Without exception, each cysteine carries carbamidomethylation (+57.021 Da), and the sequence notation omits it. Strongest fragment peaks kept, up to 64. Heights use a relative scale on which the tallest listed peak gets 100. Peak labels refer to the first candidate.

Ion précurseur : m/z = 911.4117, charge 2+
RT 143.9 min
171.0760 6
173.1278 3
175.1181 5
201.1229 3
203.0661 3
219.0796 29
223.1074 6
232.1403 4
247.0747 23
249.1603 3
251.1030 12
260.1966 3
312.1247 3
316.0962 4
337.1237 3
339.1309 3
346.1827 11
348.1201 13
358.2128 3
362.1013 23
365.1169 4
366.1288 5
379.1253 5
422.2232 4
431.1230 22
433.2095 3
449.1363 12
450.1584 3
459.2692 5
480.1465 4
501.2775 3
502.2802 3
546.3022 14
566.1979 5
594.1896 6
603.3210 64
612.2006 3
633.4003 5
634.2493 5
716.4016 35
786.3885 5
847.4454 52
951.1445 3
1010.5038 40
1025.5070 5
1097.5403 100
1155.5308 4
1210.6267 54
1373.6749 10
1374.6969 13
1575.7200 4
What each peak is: y1 = 175.1181, y2 = 232.1403, y3 = 346.1827, y4 = 459.2692, y5 = 546.3022, y6 = 603.3210, y7 = 716.4016, y8 = 847.4454, y9 = 1010.5038, y10 = 1097.5403, y11 = 1210.6267, y12 = 1373.6749, y14 = 1575.7200, b2 = 247.0747, b3 = 362.1013, b4 = 449.1363, b5 = 612.2006, b4-H2O = 431.1230, b5-H2O = 594.1896, a2 = 219.0796, int(LS-CO) = 173.1278, int(LS) = 201.1229, int(DS) = 203.0661, int(SY-CO) = 223.1074, int(SY) = 251.1030, int(DSY-H2O) = 348.1201, int(DSY) = 366.1288
Ranked matches:
* DMDSYLSYMLGSLNGR (0.99)
Modified residues: none | Chemical formula: C77H120N20O27S2 | Intensity explained: 85% | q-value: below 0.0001 | Protein match: Phosphoenolpyruvate synthase (ppsA, Q6MIK2) | Taxon: Bdellovibrio bacteriovorus | Measured neutral mass: 1820.809 Da | Order taken from the database: D1-M2

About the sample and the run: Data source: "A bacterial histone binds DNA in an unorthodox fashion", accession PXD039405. Experimental condition: organism: Bdellovibrio bacteriovorus; material: cells; extract: whole cell extract; method: Q Exactive, HCD, 120 min gradient. Protease used: trypsin. Fragmentation by HCD.